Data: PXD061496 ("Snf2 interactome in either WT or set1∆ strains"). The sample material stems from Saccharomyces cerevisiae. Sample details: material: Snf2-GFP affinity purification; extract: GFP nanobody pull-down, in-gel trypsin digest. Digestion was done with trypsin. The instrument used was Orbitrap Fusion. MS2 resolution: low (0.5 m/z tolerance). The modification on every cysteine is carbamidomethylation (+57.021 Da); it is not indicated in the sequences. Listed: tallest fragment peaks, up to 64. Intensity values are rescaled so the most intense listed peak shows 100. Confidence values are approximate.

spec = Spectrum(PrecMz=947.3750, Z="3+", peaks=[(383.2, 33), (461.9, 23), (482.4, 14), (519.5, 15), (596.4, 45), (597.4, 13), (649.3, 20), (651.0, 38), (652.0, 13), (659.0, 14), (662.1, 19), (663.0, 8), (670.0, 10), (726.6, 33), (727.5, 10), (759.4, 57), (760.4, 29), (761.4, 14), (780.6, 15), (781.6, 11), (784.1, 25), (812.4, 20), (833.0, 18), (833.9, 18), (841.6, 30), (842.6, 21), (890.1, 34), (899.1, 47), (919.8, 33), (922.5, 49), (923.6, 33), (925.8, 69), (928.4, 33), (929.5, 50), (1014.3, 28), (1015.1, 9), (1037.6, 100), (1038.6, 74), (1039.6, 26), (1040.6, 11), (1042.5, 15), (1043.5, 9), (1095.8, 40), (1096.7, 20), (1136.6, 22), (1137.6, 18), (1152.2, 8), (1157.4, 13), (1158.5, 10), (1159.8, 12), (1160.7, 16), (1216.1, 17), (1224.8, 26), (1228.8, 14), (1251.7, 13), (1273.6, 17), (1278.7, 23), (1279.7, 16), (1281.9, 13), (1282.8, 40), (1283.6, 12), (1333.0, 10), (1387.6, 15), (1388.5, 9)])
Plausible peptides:
1. M(ox)KDEEYDDDDDNSNVDYYNVAHR isolated at M+2 50%
2. M(ox)KDEEYDDDDDNSN(deam)VDYYNVAHR isolated at M+1 40%
3. M(ox)KDEEYDDDDDNSNVDYYN(deam)VAHR isolated at M+1 10%
Source protein: Transcription regulatory protein SNF2 (SNF2, P22082)
Residues: 728-750
Species: Saccharomyces cerevisiae
Observed mass: 2839.103 Da (M+2 peak)
Assigned peaks under the best match:
- 383.2: y_3
- 461.9: y_7 2+
- 482.4: y_4
- 519.5: y_8 2+
- 596.4: y_5
- 597.4: y_5 M+1
- 649.3: b_5
- 726.6: y_12 2+
- 759.4: y_6
- 760.4: y_6 M+1
- 784.1: y_13 2+
- 812.4: b_6
- 841.6: y_14 2+
- 899.1: y_15 2+
- 922.5: y_7
- 923.6: y_7 M+1
- 1014.3: y_17 2+
- 1037.6: y_8
- 1038.6: y_8 M+1
- 1042.5: b_8
- 1043.5: b_8 M+1
- 1095.8: y_18 2+
- 1136.6: y_9
- 1137.6: y_9 M+1
- 1157.4: b_9
- 1158.5: b_9 M+1
- 1159.8: y_19 2+
- 1224.8: y_20 2+
- 1228.8: b_20 2+
- 1281.9: y_21 2+
- 1387.6: b_11
- 1388.5: b_11 M+1